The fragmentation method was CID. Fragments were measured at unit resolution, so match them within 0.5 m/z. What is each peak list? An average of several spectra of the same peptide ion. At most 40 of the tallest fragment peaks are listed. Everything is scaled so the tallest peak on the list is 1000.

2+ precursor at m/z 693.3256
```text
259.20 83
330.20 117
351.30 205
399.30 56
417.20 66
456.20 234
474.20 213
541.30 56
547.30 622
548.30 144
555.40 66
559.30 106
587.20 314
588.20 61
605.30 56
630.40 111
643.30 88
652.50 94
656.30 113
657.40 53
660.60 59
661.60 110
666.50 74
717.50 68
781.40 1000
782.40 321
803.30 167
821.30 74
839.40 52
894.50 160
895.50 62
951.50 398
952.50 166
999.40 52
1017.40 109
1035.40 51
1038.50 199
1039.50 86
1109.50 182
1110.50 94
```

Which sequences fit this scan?
EM(+15.99)ASGLSM(+15.99)PVGFK
ID confidence: 0.99

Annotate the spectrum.
b2-H2O at 259.20, b3-H2O at 330.20, y3 at 351.30, b4-H2O at 417.20, b5-H2O at 474.20, y5 at 547.30, y5 iso1 at 548.30, y11 2+ at 555.40, b6-H2O at 587.20, b6-H2O iso1 at 588.20, b6 at 605.30, y7 at 781.40, y7 iso1 at 782.40, b8-H2O at 821.30, b8 at 839.40, y8 at 894.50, y8 iso1 at 895.50, y9 at 951.50, y9 iso1 at 952.50, b10-H2O at 1017.40, b10 at 1035.40, y10 at 1038.50, y10 iso1 at 1039.50, y11 at 1109.50, y11 iso1 at 1110.50

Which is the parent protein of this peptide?
Phospho-2-dehydro-3-deoxyheptonate aldolase, Tyr-sensitive (aroF, P00888), residues 175 to 187.

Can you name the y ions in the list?
y3, y5, y7, y8, y9, y10 and y11.